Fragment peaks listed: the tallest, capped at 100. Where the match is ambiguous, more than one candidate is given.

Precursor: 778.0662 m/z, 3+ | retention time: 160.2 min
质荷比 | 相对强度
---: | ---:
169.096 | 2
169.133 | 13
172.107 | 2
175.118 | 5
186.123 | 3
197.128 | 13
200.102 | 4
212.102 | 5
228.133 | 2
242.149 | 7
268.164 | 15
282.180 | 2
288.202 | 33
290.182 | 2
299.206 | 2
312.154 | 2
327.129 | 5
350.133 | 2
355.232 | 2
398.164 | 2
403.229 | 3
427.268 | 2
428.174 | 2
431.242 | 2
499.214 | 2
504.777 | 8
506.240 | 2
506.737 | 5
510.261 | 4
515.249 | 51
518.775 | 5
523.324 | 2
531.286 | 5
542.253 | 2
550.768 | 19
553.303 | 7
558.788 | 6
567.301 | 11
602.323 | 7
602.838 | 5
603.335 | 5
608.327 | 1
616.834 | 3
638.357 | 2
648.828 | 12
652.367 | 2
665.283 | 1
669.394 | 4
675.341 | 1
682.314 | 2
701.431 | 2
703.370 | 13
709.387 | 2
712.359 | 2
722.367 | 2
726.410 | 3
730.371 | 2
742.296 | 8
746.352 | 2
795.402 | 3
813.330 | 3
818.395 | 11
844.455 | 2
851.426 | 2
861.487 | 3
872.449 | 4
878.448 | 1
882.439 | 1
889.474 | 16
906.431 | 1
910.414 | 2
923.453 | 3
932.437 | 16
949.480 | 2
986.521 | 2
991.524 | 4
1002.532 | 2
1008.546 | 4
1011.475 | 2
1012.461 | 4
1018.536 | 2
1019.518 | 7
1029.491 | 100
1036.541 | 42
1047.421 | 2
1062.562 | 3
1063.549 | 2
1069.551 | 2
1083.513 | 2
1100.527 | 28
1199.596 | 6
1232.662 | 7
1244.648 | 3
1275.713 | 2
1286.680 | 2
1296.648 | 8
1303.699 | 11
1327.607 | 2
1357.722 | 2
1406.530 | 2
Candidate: IQLK[+57.0215]EGYFPVAPNDTAQDIR
Conf.: 65%
Alternatives: IQLKE[+57.0215]GYFPVAPNDTAQDIR - 5%
These differ only in where the modification sits.
Identified fragments (first sequence):
1029.491: y9
515.249: y9 2+
1036.541: b8
288.202: y2
1100.527: y10
550.768: y10 2+
932.437: y8
889.474: b7
268.164: PVA internal
169.133: PV-CO internal
197.128: PV internal
703.370: y6
648.828: y12 2+
818.395: y7
567.301: b9 2+
1303.699: b11
1296.648: y12
1232.662: b10
242.149: b2
602.323: y5
1019.518: b8-NH3
1199.596: y11
558.788: b9-NH3 2+
506.737: y9-NH3 2+
175.118: y1
212.102: PN internal
531.286: y4
518.775: b8 2+
327.129: PND internal
1008.546: a8
1012.461: y9-NH3
510.261: b8-NH3 2+
872.449: b7-NH3
200.102: AQ internal
669.394: b5
616.834: b10 2+
403.229: y3
726.410: b6
1011.475: y9-H2O
542.253: y10-NH3 2+
506.240: y9-H2O 2+
169.096: AP internal
523.324: b4-NH3
299.206: LK[+57.0215] internal
355.232: b3
172.107: AQ-CO internal
722.367: y13 2+
1286.680: b11-NH3
350.133: EGY internal
1018.536: b8-H2O
398.164: APND internal
709.387: b6-NH3
428.174: PNDT internal
499.214: PNDTA internal
608.327: b10-NH3 2+

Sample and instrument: The peptides come from proteins digested with trypsin. Instrument used: Q Exactive. Fragmentation used: HCD.